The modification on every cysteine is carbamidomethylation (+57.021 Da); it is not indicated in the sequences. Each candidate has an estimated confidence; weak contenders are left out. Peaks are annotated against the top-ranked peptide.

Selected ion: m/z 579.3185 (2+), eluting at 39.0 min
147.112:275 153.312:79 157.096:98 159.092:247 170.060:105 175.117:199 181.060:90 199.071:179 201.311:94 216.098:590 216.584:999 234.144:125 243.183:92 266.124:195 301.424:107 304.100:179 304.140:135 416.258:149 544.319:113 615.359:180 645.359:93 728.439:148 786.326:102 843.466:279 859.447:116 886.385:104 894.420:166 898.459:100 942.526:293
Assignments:
  175.117 y1
  416.258 y4
  544.319 y5
  615.359 y6
  728.439 y7
  843.466 y8
  942.526 y9
  216.098 b2
  199.071 b2-17
Top hit: SQVDLAQGLAR
Conf.: 99%
Modified residues: none
Calculated mass: 1156.6200 Da
Error: +2.1 ppm
Intensity explained: 38%
Bond coverage: 7 of 10
From protein: Dystonin (DST, A0AAA9SCC2)
Residues: 5198-5208
Neutral mass: 1156.622 Da

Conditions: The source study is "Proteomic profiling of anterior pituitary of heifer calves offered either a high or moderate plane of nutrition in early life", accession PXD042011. This one is from Bos taurus. Conditions of this sample: material: anterior pituitary; time: 21 weeks of age. Enzymatic digestion was performed using trypsin. Setup: Q Exactive HF, HCD.